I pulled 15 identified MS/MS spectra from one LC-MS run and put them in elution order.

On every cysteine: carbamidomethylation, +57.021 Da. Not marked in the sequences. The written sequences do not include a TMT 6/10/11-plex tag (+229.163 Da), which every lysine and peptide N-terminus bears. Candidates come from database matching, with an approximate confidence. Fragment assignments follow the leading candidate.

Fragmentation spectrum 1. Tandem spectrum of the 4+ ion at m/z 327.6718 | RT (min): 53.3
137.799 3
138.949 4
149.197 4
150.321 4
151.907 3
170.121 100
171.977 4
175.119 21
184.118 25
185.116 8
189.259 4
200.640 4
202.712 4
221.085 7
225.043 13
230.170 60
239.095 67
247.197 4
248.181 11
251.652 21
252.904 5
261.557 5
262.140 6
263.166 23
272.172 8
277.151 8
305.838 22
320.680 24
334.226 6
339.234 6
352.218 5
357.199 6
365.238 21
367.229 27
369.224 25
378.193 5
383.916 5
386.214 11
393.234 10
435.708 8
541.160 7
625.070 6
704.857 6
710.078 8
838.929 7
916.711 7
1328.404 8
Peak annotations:
230.170: intact tag
367.229: b(1)
369.224: y(3)
184.118: b(1)^2
320.680: y(5)^2
263.166: y(4)^2
175.119: y(1)
435.708: y(7)^2
272.172: y(2)
185.116: y(3)^2
277.151: b(3)^2
339.234: a(1)
378.193: y(6)^2
Sequence: HADDDRPPR
Estimated probability: 99%
Alternative assignments: none found
Calculated monoisotopic mass: 1306.6581 Da
Protein's organism: Homo sapiens

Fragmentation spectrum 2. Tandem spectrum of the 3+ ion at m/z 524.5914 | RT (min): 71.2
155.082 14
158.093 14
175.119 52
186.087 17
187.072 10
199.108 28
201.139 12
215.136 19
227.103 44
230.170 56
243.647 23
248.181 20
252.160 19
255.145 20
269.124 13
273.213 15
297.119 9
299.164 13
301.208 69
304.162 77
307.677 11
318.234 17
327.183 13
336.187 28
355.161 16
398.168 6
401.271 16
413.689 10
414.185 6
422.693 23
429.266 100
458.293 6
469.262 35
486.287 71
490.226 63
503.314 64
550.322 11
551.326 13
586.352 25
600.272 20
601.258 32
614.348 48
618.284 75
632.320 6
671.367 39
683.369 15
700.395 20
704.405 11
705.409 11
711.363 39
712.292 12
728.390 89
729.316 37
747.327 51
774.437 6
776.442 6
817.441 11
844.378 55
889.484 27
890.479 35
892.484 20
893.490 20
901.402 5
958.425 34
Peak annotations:
429.266: b(2)
728.390: b(6)
304.162: y(2)
618.284: y(5)
486.287: b(3)
301.208: b(1)
490.226: y(4)
230.170: intact tag
844.378: y(7)
175.119: y(1)
747.327: y(6)
614.348: b(4)
227.103: internal PE
671.367: b(5)
711.363: b(6)-17
729.316: y(6)-18
469.262: b(3)-17
958.425: y(9)
601.258: y(5)-17
199.108: internal PE-28
586.352: a(4)
422.693: y(7)^2
600.272: y(5)-18
700.395: a(6)
186.087: internal QG
355.161: internal PEQ
401.271: a(2)
273.213: a(1)
158.093: y(1)-17
155.082: internal GP
187.072: internal GE
413.689: y(7)-18^2
414.185: y(7)-17^2
458.293: a(3)
901.402: y(8)
Sequence: AQGQGGPEQGEER
Estimated probability: 99%
Alternative assignments: none found
Calculated monoisotopic mass: 1570.7539 Da

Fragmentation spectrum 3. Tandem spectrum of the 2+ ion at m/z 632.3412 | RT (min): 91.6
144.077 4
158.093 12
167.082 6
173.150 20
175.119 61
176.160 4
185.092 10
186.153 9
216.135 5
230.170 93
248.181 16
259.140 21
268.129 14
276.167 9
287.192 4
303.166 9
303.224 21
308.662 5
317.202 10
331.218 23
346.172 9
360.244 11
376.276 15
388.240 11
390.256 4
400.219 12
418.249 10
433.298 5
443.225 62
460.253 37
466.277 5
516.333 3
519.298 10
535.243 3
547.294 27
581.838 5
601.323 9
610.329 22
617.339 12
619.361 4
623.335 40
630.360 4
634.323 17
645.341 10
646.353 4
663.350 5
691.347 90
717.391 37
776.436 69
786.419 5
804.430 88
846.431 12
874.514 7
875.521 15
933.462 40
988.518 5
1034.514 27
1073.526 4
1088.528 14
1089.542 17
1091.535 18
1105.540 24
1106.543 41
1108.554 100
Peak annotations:
230.170: intact tag
691.347: b(5)
804.430: b(6)
776.436: a(6)
443.225: y(4)-17
175.119: y(1)
623.335: p-18^2
933.462: y(9)
460.253: y(4)
717.391: y(7)
547.294: b(3)
331.218: b(1)
259.140: y(2)-17
303.224: a(1)
634.323: b(4)
846.431: y(8)
158.093: y(1)-17
418.249: b(2)
185.092: internal PS
519.298: a(3)
346.172: y(3)-17
276.167: y(2)
167.082: internal PS-18
786.419: b(6)-18
663.350: a(5)
988.518: b(8)
630.360: y(6)
390.256: a(2)
Sequence: TSESGLPSTR
Estimated probability: 99%
Alternative assignments: none found
Calculated monoisotopic mass: 1262.6669 Da
Protein's organism: Homo sapiens

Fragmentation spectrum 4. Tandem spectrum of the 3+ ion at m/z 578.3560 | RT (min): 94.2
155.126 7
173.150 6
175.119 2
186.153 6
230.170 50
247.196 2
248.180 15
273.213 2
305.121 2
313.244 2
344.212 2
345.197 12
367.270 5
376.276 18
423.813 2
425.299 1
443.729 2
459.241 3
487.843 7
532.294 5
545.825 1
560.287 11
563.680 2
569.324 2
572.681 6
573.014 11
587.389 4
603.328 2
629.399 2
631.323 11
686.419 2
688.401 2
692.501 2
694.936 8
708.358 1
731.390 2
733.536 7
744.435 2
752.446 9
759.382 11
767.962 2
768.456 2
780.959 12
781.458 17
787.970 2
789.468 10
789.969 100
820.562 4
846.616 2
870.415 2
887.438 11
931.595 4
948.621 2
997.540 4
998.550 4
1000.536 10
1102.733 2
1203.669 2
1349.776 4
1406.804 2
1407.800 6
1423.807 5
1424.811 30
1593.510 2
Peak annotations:
230.170: intact tag
376.276: y(1)
345.197: b(1)
759.382: b(5)
631.323: b(4)
560.287: b(3)
887.438: b(6)
573.014: p-17^3+i
694.936: y(8)^2
733.536: y(2)
487.843: y(4)^2
572.681: p-17^3
367.270: y(2)^2
532.294: a(3)
587.389: y(6)^2
459.241: b(2)
731.390: a(5)
870.415: b(6)-17
603.328: a(4)
686.419: y(8)-17^2
1102.733: y(5)
423.813: y(3)^2
846.616: y(3)
629.399: y(7)-17^2
Sequence: DNTAQQIKK
Estimated probability: 99%
Alternative assignments: none found
Calculated monoisotopic mass: 1732.0452 Da
Protein's organism: Homo sapiens

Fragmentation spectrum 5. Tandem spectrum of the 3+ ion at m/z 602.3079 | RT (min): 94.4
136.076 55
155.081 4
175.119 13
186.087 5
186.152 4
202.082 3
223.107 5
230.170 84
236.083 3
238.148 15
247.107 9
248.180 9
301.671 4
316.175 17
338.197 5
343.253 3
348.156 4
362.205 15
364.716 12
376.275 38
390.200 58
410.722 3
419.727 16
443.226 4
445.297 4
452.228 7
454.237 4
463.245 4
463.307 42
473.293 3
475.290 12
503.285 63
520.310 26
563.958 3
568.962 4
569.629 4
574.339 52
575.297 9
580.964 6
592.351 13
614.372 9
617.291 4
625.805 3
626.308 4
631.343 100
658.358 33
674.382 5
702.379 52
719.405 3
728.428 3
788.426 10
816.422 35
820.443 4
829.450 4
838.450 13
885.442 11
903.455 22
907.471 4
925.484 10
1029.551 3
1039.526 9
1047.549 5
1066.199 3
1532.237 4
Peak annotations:
631.343: b(3)
230.170: intact tag
503.285: b(2)
390.200: b(1)
136.076: imm(Y)
702.379: b(4)
574.339: y(3)-18
463.307: y(2)
376.275: y(1)
816.422: b(5)
903.455: b(6)
362.205: a(1)
592.351: y(3)
838.450: y(5)-64
475.290: a(2)
885.442: b(6)-18
788.426: a(5)
925.484: y(6)-64
1039.526: y(7)-64
186.087: internal AN
674.382: a(4)
445.297: y(2)-18
202.082: internal NS
Sequence: CLQANSYM[+15.9949]ESK
Estimated probability: 90%
Alternative assignments: none found
Calculated monoisotopic mass: 1803.8901 Da
Protein's organism: Homo sapiens

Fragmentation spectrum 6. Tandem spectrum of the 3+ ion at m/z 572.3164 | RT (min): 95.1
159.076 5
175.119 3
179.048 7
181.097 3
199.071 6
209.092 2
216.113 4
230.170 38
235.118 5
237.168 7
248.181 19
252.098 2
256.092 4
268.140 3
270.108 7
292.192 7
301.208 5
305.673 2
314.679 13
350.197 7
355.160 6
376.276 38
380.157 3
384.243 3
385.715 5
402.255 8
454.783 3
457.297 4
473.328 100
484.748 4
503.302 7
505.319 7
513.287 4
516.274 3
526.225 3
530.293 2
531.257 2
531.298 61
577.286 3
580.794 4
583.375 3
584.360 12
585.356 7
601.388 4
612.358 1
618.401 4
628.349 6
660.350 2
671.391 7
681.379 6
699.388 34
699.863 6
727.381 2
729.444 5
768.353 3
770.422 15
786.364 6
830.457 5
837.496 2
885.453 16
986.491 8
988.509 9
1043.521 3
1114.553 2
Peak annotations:
473.328: y(2)
531.298: b(3)
376.276: y(1)
230.170: intact tag
699.388: b(5)
885.453: b(7)
770.422: b(6)
584.360: y(3)-17
402.255: b(2)
986.491: b(8)
671.391: a(5)
237.168: y(2)^2
503.302: a(3)
355.160: internal PAAD
628.349: b(4)
681.379: b(5)-18
301.208: b(1)
159.076: internal TG
729.444: y(5)
513.287: b(3)-18
601.388: y(3)
583.375: y(3)-18
1043.521: b(9)
384.243: b(2)-18
1114.553: b(10)
Sequence: ATEPAADTGAQPK
Estimated probability: 99%
Alternative assignments: none found
Calculated monoisotopic mass: 1713.9303 Da
Protein's organism: Homo sapiens

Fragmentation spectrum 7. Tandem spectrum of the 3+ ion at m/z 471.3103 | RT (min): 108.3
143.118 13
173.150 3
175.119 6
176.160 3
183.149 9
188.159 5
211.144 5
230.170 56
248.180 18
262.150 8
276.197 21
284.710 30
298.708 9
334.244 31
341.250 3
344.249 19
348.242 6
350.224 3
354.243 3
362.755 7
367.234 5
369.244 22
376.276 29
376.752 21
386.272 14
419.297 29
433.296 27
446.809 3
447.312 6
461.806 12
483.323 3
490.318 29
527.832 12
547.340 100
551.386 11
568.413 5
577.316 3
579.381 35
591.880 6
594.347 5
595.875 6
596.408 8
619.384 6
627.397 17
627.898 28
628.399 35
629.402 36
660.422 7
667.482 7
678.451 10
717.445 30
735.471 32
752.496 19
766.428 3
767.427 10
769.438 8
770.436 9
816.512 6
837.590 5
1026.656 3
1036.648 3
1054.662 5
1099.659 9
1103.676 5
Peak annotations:
547.340: y(4)
230.170: intact tag
579.381: b(3)-17
735.471: b(5)-17
717.445: y(6)
376.276: y(1)
490.318: y(3)
433.296: y(2)
376.752: b(5)^2
752.496: b(5)
386.272: b(1)
461.806: b(7)^2
678.451: b(4)-17
183.149: internal PI-28
298.708: b(3)^2
596.408: b(3)
660.422: y(5)
348.242: b(4)^2
816.512: y(7)
568.413: a(3)
211.144: internal PI
367.234: internal PIVG
1036.648: b(9)
1026.656: y(9)
483.323: b(2)
Sequence: RPIVGLGGGK
Estimated probability: 99%
Alternative assignments: none found
Calculated monoisotopic mass: 1410.9077 Da
Protein's organism: Homo sapiens

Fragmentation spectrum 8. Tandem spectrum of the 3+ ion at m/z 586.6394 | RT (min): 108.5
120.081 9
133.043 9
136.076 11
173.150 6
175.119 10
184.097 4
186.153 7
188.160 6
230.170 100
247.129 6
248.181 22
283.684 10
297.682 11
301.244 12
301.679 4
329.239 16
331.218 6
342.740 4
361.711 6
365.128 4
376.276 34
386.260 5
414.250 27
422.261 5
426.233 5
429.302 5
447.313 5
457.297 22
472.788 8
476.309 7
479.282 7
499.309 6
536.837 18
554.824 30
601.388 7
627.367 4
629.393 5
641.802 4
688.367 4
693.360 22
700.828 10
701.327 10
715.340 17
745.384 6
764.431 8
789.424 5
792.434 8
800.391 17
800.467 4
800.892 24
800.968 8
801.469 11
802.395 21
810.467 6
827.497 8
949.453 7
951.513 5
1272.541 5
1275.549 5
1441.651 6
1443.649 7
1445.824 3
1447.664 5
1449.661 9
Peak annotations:
230.170: intact tag
376.276: y(1)
693.360: b(4)
715.340: y(9)^2
329.239: b(1)
301.244: a(1)
120.081: imm(F)
133.043: imm(C(cam))
792.434: b(5)
764.431: a(5)
476.309: b(2)
949.453: y(5)-17
789.424: y(4)-17
629.393: y(3)-17
365.128: internal FCG
641.802: y(8)^2
Sequence: VFCGVCCNRK
Estimated probability: 99%
Alternative assignments: none found
Calculated monoisotopic mass: 1756.8941 Da
Protein's organism: Homo sapiens

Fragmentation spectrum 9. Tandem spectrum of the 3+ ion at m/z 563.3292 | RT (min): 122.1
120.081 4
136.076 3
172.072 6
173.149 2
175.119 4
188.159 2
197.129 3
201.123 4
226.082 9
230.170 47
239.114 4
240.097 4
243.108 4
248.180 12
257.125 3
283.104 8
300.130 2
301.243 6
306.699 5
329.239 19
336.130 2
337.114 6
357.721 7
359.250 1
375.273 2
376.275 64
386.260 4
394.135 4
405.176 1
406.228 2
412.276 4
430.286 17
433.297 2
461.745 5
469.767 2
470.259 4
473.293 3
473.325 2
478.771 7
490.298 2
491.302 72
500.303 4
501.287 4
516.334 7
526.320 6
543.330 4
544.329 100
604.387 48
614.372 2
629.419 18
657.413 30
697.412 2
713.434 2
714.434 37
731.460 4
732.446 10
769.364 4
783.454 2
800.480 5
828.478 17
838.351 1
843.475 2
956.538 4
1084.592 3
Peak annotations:
544.329: b(3)
491.302: y(2)
376.275: y(1)
604.387: y(3)
230.170: intact tag
714.434: b(5)
657.413: b(4)
329.239: b(1)
629.419: a(4)
430.286: b(2)
828.478: b(6)
732.446: y(4)
478.771: y(6)-18^2
357.721: y(4)-18^2
516.334: a(3)
526.320: b(3)-18
301.243: a(1)
172.072: internal GN
800.480: a(6)
956.538: b(7)
412.276: b(2)-18
243.108: internal NQ
1084.592: b(8)
473.293: y(2)-18
257.125: internal QQ
843.475: y(5)-17
697.412: b(5)-17
300.130: internal GNQ
359.250: y(1)-17
Sequence: VTNIGNQQIDK
Estimated probability: 99%
Alternative assignments: none found
Calculated monoisotopic mass: 1686.9670 Da
Protein's organism: Homo sapiens

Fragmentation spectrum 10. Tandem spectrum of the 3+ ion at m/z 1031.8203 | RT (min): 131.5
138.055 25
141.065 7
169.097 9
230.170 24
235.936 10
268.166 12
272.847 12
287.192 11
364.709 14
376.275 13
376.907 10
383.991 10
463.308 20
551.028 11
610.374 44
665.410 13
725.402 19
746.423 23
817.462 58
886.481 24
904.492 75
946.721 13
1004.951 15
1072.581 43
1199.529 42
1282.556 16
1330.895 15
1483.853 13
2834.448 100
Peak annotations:
904.492: b(8)
817.462: b(7)
610.374: y(3)
1072.581: b(10)
1199.529: y(8)
886.481: b(8)-18
230.170: intact tag
746.423: b(6)
463.308: y(2)
725.402: y(4)
1282.556: y(9)-64
376.275: y(1)
268.166: internal PAV
287.192: b(1)
169.097: internal PA
Sequence: GISTSAASPAVGTVGM[+15.9949]DM[+15.9949]DEDDDFSK
Estimated probability: 90%
Alternative assignments: none found
Calculated monoisotopic mass: 3092.4208 Da
Protein's organism: Homo sapiens

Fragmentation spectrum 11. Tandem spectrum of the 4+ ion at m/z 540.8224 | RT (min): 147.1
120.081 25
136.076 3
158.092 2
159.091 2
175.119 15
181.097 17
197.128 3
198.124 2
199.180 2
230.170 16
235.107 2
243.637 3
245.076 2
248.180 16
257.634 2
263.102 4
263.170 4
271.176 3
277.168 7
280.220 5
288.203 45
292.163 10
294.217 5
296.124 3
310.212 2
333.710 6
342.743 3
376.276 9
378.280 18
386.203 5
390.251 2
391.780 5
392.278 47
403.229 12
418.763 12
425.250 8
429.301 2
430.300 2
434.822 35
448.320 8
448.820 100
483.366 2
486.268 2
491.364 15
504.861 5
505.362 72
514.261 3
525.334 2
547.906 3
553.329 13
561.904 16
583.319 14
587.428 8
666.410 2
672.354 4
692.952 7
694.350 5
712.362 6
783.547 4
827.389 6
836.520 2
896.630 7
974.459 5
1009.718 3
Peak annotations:
448.820: b(4)^2
505.362: b(5)^2
392.278: b(3)^2
288.203: y(2)
120.081: imm(F)
561.904: b(6)^2
230.170: intact tag
175.119: y(1)
583.319: y(5)-64
403.229: y(3)
587.428: b(1)
692.952: b(8)^2
896.630: b(4)
827.389: y(7)-64
712.362: y(6)-64
294.217: b(1)^2
386.203: y(3)-17
974.459: y(8)-64
783.547: b(3)
263.102: internal FD
342.743: b(2)^2
271.176: y(2)-17
197.128: internal PV
1009.718: b(5)
158.092: y(1)-17
486.268: y(4)-64
235.107: internal FD-28
245.076: internal DE
310.212: internal PVI
Sequence: KPVIIIFDEPM[+15.9949]DIR
Estimated probability: 90%
Alternative assignments: none found
Calculated monoisotopic mass: 2159.2430 Da
Protein's organism: Homo sapiens

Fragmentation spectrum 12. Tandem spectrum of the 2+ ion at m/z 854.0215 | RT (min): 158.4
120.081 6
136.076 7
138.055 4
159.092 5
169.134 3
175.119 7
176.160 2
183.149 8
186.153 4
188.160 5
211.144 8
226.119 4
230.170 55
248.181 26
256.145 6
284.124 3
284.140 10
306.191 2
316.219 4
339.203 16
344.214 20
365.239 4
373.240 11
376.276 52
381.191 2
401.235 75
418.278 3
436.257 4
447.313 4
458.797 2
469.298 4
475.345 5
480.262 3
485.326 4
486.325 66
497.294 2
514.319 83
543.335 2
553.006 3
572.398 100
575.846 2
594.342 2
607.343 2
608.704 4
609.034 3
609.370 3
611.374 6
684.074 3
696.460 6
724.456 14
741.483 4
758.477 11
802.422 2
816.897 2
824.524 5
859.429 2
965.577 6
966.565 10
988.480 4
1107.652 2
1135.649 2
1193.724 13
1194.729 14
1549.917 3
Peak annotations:
572.398: y(3)
514.319: b(3)
401.235: b(2)
486.325: a(3)
230.170: intact tag
376.276: y(1)
344.214: b(1)
339.203: internal PIQ
724.456: b(5)
1194.729: y(8)+i
1193.724: y(8)
758.477: y(4)
373.240: a(2)
966.565: y(6)-17
284.140: internal PW
211.144: internal IP
183.149: internal IP-28
256.145: internal PW-28
696.460: a(5)
611.374: b(4)
475.345: y(2)
159.092: imm(W)
226.119: internal QP
436.257: internal PIQP
316.219: a(1)
480.262: internal PWPV
497.294: b(3)-17
594.342: b(4)-17
1135.649: b(8)
1107.652: a(8)
381.191: internal PWP
Sequence: NGIPIQPWPVK
Estimated probability: 99%
Alternative assignments: none found
Calculated monoisotopic mass: 1706.0285 Da
Protein's organism: Homo sapiens

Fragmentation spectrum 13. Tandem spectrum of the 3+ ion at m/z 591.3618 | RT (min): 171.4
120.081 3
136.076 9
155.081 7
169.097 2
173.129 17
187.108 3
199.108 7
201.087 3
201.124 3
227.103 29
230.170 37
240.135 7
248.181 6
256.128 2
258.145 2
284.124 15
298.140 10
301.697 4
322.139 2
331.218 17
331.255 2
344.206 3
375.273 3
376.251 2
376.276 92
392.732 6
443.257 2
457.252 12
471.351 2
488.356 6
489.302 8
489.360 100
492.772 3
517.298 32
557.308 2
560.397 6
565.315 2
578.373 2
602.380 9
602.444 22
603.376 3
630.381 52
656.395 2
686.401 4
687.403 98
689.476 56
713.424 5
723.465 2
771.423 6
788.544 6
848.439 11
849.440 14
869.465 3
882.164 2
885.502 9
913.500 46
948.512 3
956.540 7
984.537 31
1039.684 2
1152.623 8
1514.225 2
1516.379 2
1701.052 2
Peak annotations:
489.360: y(2)
687.403: b(4)
376.276: y(1)
689.476: y(4)
630.381: b(3)
913.500: b(6)
230.170: intact tag
517.298: b(2)
984.537: b(7)
227.103: internal PE
602.444: y(3)
173.129: internal SL-28
331.218: b(1)
284.124: internal GPE
298.140: internal PEA
885.502: a(6)
602.380: a(3)
1152.623: b(9)-18
489.302: a(2)
155.081: internal GP
240.135: internal AVS-18
956.540: a(7)
199.108: internal PE-28
788.544: y(5)
201.124: internal SL
187.108: internal VS
201.087: internal EA
258.145: internal AVS
169.097: internal VS-18
471.351: y(2)-18
Sequence: TWLGPEAVSLLK
Estimated probability: 99%
Alternative assignments: none found
Calculated monoisotopic mass: 1771.0650 Da
Protein's organism: Homo sapiens

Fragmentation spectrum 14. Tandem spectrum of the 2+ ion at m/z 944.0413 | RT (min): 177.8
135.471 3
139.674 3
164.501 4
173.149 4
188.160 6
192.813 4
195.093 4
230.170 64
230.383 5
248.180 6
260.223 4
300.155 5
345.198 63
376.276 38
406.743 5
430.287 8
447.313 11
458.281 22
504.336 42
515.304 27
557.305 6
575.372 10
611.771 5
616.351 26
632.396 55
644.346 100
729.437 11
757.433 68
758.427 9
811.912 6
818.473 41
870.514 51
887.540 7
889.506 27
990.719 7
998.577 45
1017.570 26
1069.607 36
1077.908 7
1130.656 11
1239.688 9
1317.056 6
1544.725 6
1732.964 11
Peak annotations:
644.346: b(4)
757.433: b(5)
230.170: intact tag
345.198: b(1)
632.396: y(5)
870.514: b(6)
998.577: b(7)
504.336: y(3)
818.473: y(6)
376.276: y(1)
1069.607: b(8)
515.304: b(3)
889.506: y(7)
616.351: a(4)
1017.570: y(8)
458.281: b(2)
729.437: a(5)
447.313: y(2)
1130.656: y(9)
575.372: y(4)
430.287: a(2)
300.155: internal LGE
Sequence: DLGELLQAWGAGAK
Estimated probability: 99%
Alternative assignments: none found
Calculated monoisotopic mass: 1886.0667 Da
Protein's organism: Homo sapiens

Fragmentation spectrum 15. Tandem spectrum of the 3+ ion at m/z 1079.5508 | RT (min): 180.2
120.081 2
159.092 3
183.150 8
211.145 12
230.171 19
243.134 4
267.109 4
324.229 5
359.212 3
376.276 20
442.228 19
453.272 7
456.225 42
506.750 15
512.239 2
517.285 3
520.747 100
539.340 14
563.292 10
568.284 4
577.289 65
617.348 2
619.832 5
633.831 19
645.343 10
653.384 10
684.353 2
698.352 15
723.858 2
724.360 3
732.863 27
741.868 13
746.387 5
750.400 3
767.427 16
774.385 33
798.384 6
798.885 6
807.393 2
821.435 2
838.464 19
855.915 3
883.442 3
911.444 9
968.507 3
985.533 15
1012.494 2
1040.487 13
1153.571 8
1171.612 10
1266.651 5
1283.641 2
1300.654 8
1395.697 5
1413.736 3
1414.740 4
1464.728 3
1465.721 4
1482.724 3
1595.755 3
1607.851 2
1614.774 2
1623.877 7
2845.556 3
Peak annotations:
520.747: b(7)^2
577.289: b(8)^2
456.225: b(6)^2
774.385: b(5)
732.863: b(11)-18^2
376.276: y(1)
633.831: b(9)^2
230.171: intact tag
838.464: y(5)
767.427: y(4)
698.352: b(10)^2
985.533: y(6)
539.340: y(2)
741.868: b(11)^2
1040.487: b(7)
211.145: internal PL
1171.612: y(7)
653.384: y(3)
645.343: b(4)
911.444: b(6)
1153.571: b(8)
1300.654: y(8)
183.150: internal PL-28
1623.877: y(11)
453.272: internal PLLE
798.885: b(12)-18^2+i
798.384: b(12)-18^2
1395.697: b(10)
324.229: internal PLL
1266.651: b(9)
746.387: a(5)
1465.721: b(11)-18+i
568.284: b(8)-18^2
243.134: internal EL
267.109: internal EH
1414.740: y(9)+i
1413.736: y(9)
1464.728: b(11)-18
159.092: imm(W)
1595.755: b(12)-18
359.212: b(1)
517.285: b(3)
750.400: y(4)-17
968.507: y(6)-17
855.915: b(13)^2
1482.724: b(11)
512.239: b(7)-17^2
821.435: y(5)-17
807.393: b(12)^2
120.081: imm(F)
1012.494: a(7)
617.348: a(4)
Sequence: ETGQEHELIESMPLLEWFANNYK
Estimated probability: 99%
Alternative assignments: none found
Calculated monoisotopic mass: 3235.6265 Da
Protein's organism: Homo sapiens

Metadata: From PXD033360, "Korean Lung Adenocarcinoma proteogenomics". The sample was sourced from Homo sapiens. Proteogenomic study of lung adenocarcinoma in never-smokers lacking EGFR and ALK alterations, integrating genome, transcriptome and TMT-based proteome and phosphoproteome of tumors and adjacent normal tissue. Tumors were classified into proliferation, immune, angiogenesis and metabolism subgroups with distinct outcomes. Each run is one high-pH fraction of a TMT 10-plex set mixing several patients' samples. The sample: material: lung tissue; clinical group: never-smoker lung adenocarcinoma without EGFR or ALK alteration; extract: tryptic peptides, high-pH reversed-phase fraction, global proteome; fraction: 22. The digesting enzyme was trypsin. The instrument was Q Exactive, and the fragmentation method was HCD.